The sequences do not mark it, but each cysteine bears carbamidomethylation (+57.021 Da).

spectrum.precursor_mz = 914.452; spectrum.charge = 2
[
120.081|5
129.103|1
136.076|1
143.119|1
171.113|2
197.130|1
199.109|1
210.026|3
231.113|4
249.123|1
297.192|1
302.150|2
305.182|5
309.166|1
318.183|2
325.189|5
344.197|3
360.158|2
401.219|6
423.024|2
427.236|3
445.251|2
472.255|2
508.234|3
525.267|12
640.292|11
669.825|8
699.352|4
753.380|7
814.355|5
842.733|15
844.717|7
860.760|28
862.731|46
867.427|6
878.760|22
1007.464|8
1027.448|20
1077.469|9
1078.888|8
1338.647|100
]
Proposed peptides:
#1 GLFTAPTLCNLDGYTGK | confident
Elemental formula: C81H126N20O26S
Calculated mass: 1826.8873 Da
Matched intensity: 54%
Bonds covered: 9 of 16
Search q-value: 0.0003
Protein's organism: Chlamydomonas reinhardtii
Precursor neutral mass: 1826.889 Da
Residues whose order the peaks leave open: G1-L2, T4-A5, P6-L8, G13-Y14, T15-K17
Matched peaks: 120.081 = immonium F; 129.103 = y1-H2O; 136.076 = immonium Y; 143.119 = a2; 171.113 = b2; 199.109 = int(PT); 231.113 = int(FT-H2O); 249.123 = int(FT); 305.182 = y3; 318.183 = b3; 401.219 = b4-H2O; 472.255 = b5-H2O; 508.234 = y5-NH3; 525.267 = y5; 640.292 = y6; 669.825 = y12++; 699.352 = int(PTLCNL); 753.380 = y7; 867.427 = y8; 1027.448 = y9; 1338.647 = y12

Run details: The sample was prepared from Chlamydomonas reinhardtii. Proteolytic enzyme: trypsin. Instrument used: Q Exactive HF.